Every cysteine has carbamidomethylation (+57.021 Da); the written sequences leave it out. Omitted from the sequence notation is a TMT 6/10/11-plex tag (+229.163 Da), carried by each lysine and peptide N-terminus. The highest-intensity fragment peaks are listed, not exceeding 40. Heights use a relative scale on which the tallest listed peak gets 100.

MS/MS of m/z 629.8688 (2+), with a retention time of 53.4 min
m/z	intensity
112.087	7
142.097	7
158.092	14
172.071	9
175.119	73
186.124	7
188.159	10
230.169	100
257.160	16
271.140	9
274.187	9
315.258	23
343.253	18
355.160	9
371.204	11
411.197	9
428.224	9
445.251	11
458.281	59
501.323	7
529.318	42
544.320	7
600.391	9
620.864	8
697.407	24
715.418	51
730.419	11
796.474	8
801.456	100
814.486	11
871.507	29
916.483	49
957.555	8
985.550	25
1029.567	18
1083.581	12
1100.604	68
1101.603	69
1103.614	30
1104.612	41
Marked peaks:
* 175.119 = y1
* 274.187 = y2
* 445.251 = y4
* 544.320 = y5
* 730.419 = y7
* 801.456 = y8
* 916.483 = y9
* 343.253 = b1
* 458.281 = b2
* 529.318 = b3
* 715.418 = b5
* 814.486 = b6
* 871.507 = b7
* 985.550 = b8
* 158.092 = y1-NH3
* 257.160 = y2-NH3
* 371.204 = y3-NH3
* 428.224 = y4-NH3
* 697.407 = b5-H2O
* 796.474 = b6-H2O
* 315.258 = a1
* 501.323 = a3
* 957.555 = a8
* 620.864 = p-H2O 2+
* 172.071 = internal GN
* 271.140 = internal VGN
* 112.087 = immonium R-NH3
* 230.169 = cleaved tag
Suggested sequence: IDAVSVGNVR
ID confidence: confident, 99%
Mods: only the fixed ones
Monoisotopic mass: 1257.7244 Da
Explained intensity: 72%
Cleavages seen: 8 of 9
Source protein: Mitochondrial-processing peptidase subunit beta (UQCR-C1, Q9VFF0)
Neutral mass: 1257.723 Da

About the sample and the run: Source species: Drosophila melanogaster. Sample conditions: material: embryos; time: 18-24 h after egg laying; extract: anti-HA immunoprecipitation; mixed conditions: BRWD3-HA IP and Oregon-R control IP, 3 replicates each. Digestion was done with trypsin. Mass spectrometer: Orbitrap Fusion. Fragmentation method: HCD.